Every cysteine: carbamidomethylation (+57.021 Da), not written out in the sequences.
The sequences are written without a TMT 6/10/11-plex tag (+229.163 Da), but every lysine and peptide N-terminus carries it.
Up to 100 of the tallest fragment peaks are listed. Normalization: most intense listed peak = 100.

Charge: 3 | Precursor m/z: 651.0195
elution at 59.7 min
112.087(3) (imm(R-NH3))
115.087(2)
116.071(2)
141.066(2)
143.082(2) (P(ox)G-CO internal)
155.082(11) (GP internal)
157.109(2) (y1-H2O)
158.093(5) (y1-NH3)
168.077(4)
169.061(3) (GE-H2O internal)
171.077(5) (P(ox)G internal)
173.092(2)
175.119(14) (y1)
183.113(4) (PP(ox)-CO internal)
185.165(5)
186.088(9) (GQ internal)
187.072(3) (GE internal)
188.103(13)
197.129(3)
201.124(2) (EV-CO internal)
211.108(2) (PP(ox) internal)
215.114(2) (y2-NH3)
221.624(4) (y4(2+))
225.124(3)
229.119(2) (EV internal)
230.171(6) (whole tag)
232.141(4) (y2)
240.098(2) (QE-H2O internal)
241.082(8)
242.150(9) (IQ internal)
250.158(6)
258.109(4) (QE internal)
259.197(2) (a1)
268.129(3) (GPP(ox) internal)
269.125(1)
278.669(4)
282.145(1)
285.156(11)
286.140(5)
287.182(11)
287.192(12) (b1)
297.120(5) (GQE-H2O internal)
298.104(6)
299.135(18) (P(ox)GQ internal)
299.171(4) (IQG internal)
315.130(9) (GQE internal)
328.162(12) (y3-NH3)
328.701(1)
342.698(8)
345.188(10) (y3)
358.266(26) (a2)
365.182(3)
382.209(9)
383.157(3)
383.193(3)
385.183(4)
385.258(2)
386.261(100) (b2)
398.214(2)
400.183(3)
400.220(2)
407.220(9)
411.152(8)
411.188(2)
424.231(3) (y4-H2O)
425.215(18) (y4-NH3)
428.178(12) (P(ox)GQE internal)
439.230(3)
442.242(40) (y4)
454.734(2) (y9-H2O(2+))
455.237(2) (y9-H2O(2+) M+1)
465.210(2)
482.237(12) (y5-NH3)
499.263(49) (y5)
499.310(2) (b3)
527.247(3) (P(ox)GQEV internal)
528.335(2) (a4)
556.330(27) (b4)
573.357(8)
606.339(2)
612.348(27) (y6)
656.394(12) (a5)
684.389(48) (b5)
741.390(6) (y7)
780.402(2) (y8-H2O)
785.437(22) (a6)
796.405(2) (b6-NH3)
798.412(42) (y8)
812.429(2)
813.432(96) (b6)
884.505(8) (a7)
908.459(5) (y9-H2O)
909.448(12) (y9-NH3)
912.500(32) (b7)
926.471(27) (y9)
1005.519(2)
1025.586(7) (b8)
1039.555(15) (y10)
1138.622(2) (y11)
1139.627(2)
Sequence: GVP(ox)GQEVIQGEIGPP(ox)GR (prob. 0.90)
PTMs: oxidation on P3 and oxidation on P15 | Monoisotopic mass: 1950.0373 Da | Precursor mass error: -0.3 ppm | Protein match: Viking, isoform A (vkg, Q9VMV5) | Position in protein: 805-821 | Organism: Drosophila melanogaster | Observed mass: 1950.037 Da | Order taken from the database: none

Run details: organism=Drosophila melanogaster. Digestion protease: trypsin. The data were collected using HCD fragmentation.